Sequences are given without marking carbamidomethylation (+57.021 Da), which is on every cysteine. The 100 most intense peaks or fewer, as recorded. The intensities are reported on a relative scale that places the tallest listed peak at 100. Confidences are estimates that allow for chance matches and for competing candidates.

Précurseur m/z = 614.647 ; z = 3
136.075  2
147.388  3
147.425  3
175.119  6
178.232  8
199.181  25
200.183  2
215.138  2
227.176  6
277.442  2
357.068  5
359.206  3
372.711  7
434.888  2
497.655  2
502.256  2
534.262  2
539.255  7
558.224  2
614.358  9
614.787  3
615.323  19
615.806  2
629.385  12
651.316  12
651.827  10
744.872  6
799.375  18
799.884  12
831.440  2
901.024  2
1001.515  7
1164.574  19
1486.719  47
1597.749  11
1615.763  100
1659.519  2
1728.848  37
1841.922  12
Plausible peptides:
#1 LIEGQHYAADDVAQRR (0.99)
PTMs: none
Chemical formula: C78H124N26O26
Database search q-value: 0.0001
Order not fixed by the main ion series: G4-Q5, A8-D10, V12-R15
Interpreted peaks: y1 (175.12); y5 (629.39); y6^2 (372.71); y9 (1001.52); y10 (1164.57); y11^2 (651.32); y13 (1486.72); y14 (1615.76); y14^3 (539.26); y15 (1728.85); b2 (227.18); y14-H2O (1597.75); y14-H2O^2 (799.38); a2 (199.18); parent (1841.92); Imm-Y (136.08); a2 iso1 (200.18)

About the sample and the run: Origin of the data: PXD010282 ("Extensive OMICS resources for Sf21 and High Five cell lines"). Species listed for the study: Spodoptera frugiperda and Trichoplusia ni. Experimental condition: strain: High Five; material: cells; extract: tryptic peptides, high pH reversed-phase prefractionated; method: MaxQuant Andromeda peak list, HCD FTMS. Digestion was done with trypsin. Peaks come from MaxQuant's processed lists, in which most multiply charged fragments are given as 1+.